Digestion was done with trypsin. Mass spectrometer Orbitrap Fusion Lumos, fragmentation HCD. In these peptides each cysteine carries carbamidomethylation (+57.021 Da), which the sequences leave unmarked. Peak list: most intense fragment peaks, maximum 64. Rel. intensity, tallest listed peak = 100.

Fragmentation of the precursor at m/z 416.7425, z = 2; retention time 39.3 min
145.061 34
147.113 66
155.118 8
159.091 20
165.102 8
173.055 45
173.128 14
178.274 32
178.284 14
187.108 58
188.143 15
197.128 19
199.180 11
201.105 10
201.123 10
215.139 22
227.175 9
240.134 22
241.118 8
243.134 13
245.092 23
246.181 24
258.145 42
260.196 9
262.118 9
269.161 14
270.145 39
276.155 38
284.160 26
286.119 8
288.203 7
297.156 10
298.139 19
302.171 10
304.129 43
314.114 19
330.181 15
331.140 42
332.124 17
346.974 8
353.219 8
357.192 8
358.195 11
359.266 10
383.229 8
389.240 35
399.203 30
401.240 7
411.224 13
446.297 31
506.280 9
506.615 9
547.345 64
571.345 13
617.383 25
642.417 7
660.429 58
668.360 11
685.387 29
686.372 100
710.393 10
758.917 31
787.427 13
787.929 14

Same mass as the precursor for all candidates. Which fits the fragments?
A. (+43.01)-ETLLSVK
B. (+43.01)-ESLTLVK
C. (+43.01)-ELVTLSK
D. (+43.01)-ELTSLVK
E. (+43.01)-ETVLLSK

D fits best. b and y ions matched in the spectrum: 6 for A, 6 for B, 5 for C, 8 for D and 4 for E.

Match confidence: 90%
Assigned peaks: [(686.372, "b6+"), (147.113, "y1+"), (547.345, "y5+"), (660.429, "y6+"), (173.055, "b1+"), (258.145, "a2+"), (145.061, "a1+"), (446.297, "y4+"), (284.160, "int. LTS-H2O"), (246.181, "y2+"), (215.139, "y4-NH3++"), (668.360, "b6-H2O+"), (302.171, "int. LTS"), (359.266, "y3+"), (642.417, "y6-H2O+"), (401.240, "int. TSLV")]